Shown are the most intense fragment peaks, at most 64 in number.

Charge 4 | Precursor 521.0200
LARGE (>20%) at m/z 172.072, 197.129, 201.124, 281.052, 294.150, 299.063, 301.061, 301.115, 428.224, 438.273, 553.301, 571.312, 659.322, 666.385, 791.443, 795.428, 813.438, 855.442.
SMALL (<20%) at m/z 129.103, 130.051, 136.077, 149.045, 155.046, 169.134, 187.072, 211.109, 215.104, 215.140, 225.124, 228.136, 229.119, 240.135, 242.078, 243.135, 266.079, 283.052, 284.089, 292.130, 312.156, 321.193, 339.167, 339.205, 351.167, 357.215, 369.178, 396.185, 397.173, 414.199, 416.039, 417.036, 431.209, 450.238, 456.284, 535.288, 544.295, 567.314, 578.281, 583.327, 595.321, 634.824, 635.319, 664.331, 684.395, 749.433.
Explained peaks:
| m/z | ion |
|---|---|
| 294.150 | y2 |
| 431.209 | y3 |
| 544.295 | y4 |
| 659.322 | y5 |
| 855.442 | y7 |
| 428.224 | y7^2 |
| 578.281 | y10^2 |
| 634.824 | y11^2 |
| 357.215 | b3 |
| 456.284 | b4 |
| 571.312 | b5 |
| 684.395 | b6 |
| 813.438 | b7 |
| 129.103 | y1-18 |
| 595.321 | y5-64 |
| 791.443 | y7-64 |
| 240.135 | b2-18 |
| 339.205 | b3-18 |
| 438.273 | b4-18 |
| 553.301 | b5-18 |
| 666.385 | b6-18 |
| 795.428 | b7-18 |
| 169.134 | int. PV-28 |
| 172.072 | int. NG |
| 187.072 | int. GE |
| 197.129 | int. PV |
| 201.124 | int. DI-28 |
| 215.104 | int. VD |
| 215.140 | int. IE-28 |
| 225.124 | int. IE-18 |
| 228.136 | int. LN |
| 229.119 | int. DI |
| 243.135 | int. IE |
| 301.115 | int. NGE |
| 312.156 | int. PVD |
| 414.199 | int. ELNG |
Suggested sequence: EKVVDIELNGEPVDLHM(+15.99)K, probability 0.99
Mods: oxidation on M17; Error: -0.1 ppm; Bond coverage: 11 of 17; Protein match: Phosphatidate phosphatase LPIN3 (LPIN3, Q9BQK8); Precursor neutral mass: 2080.051 Da; Residues the ladder does not order: E1-V3, N9-E11, P12-V13, M17-K18

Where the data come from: Species: Homo sapiens. Proteolytic enzyme: trypsin. Fragmentation: HCD.